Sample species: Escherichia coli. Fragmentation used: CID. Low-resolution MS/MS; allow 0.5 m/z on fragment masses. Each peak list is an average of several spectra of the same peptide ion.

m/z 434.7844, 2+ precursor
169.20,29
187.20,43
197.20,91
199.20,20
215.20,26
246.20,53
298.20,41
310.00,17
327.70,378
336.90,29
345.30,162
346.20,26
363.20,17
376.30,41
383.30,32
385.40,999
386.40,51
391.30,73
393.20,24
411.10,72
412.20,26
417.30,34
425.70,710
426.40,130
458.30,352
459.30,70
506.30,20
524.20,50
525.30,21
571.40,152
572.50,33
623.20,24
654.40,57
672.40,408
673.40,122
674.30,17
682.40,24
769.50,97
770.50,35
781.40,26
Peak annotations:
y2 +AR: 246.20
y3 +V: 345.30
y4 +L: 458.30
y5 +L: 571.40
y6 +T: 672.40
y6²⁺: 336.90
y7 +P: 769.50
y7²⁺: 385.40
b2 +VP: 197.20
b3 +T: 298.20
y6-H2O: 654.40
y6-H2O²⁺: 327.70
b4-H2O: 393.20
b5-H2O: 506.30
a2: 169.20
a4: 383.30
p-H2O²⁺: 425.70
y4+i: 459.30
y5+i: 572.50
y6+i: 673.40
y7+i: 770.50
Candidate sequences:
1) VPTLLVAR: confident
Mods: none
Theoretical neutral mass: 867.5542 Da
Matched intensity: 84%
Bonds covered: 6 of 7
Protein: Isocitrate lyase (aceA, P0A9G6)
Location: 225-232
Species: Escherichia coli